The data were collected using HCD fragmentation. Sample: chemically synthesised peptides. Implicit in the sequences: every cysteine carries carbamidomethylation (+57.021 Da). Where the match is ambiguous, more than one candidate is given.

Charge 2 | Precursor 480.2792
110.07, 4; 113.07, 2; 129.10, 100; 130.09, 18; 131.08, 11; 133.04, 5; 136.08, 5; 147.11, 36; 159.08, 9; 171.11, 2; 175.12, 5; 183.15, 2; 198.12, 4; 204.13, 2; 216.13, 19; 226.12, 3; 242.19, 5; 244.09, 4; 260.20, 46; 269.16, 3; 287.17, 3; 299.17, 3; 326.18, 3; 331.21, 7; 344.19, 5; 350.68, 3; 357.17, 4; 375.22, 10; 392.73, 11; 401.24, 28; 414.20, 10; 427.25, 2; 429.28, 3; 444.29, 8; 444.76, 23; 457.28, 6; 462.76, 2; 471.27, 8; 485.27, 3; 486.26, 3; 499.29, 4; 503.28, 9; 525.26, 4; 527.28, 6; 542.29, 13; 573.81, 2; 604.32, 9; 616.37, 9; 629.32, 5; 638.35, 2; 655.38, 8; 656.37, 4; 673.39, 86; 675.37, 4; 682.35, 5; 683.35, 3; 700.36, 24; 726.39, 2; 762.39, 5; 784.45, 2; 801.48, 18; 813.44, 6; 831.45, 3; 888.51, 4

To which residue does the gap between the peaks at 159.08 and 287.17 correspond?
Here the gap is 128.09, a match for lysine (K) with its residue mass of 128.09.

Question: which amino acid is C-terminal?
It is lysine (K).

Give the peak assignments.
129.10 -> y1-H2O, 130.09 -> y1-NH3, 131.08 -> a2, 147.11 -> y1, 159.08 -> b2, 171.11 -> int GL, 198.12 -> int SK-H2O, 216.13 -> int SK, 242.19 -> y2-H2O, 244.09 -> int QD, 260.20 -> y2, 269.16 -> b3-H2O, 287.17 -> b3, 299.17 -> int GLQ, 326.18 -> b4-H2O, 344.19 -> b4, 350.68 -> b7++, 357.17 -> int LQD, 375.22 -> y3, 392.73 -> y7-NH3++, 401.24 -> y7++, 414.20 -> int GLQD, 429.28 -> a5, 444.76 -> y8++, 457.28 -> b5, 471.27 -> prec-H2O++, 485.27 -> y4-H2O, 486.26 -> y4-NH3, 503.28 -> y4, 616.37 -> y5, 655.38 -> y6-H2O, 656.37 -> y6-NH3, 673.39 -> y6, 682.35 -> b7-H2O, 700.36 -> b7, 784.45 -> y7-NH3, 801.48 -> y7, 813.44 -> b8, 888.51 -> y8

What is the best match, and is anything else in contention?
ASKGLQDLK - 99%
Further peaks fit a co-eluting peptide: KCAQSTSACLGVR [z=3] - 175.12 -> y1, 331.21 -> y3, 444.29 -> y4, 604.32 -> y5, 762.39 -> y7